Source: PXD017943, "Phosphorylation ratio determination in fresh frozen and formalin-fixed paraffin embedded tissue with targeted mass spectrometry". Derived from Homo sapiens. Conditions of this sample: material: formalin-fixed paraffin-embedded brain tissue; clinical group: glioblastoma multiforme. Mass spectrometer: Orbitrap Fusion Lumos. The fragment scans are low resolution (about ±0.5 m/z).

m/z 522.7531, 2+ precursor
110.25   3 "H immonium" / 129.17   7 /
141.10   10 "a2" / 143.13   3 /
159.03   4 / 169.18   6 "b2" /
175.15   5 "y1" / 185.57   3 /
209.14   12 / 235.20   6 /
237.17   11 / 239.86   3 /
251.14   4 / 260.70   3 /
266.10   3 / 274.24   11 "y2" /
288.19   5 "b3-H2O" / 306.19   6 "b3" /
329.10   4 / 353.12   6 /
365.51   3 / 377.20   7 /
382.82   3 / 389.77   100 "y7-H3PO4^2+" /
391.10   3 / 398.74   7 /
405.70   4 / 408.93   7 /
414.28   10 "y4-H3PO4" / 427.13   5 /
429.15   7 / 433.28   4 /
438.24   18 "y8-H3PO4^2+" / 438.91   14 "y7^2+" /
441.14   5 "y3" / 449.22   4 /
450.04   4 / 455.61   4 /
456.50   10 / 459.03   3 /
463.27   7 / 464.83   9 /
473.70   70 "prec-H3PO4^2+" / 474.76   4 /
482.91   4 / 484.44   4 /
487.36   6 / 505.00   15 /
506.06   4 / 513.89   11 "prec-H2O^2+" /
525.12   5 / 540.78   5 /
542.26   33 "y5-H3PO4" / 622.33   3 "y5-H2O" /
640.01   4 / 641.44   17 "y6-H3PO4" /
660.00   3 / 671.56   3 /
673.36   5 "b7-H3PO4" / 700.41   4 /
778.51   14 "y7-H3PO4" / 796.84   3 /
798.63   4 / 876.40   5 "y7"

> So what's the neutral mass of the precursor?
Take the m/z, subtract 1.00728, multiply what remains by 2, and you get 1043.492 Da.

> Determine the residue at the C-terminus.
R, arginine.

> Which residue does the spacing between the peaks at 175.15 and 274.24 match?
A gap of 99.09 fits valine (V), residue mass 99.07.

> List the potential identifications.
APHVQAS(ph)VR (99%)

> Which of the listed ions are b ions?
b2 and b3.

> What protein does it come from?
Protein FAM8A1 (FAM8A1, Q9UBU6), residues 206 to 214.

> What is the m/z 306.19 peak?
The peak at m/z 306.19 is assigned to b3, which represents the first 3 residues (APH), charge 1+.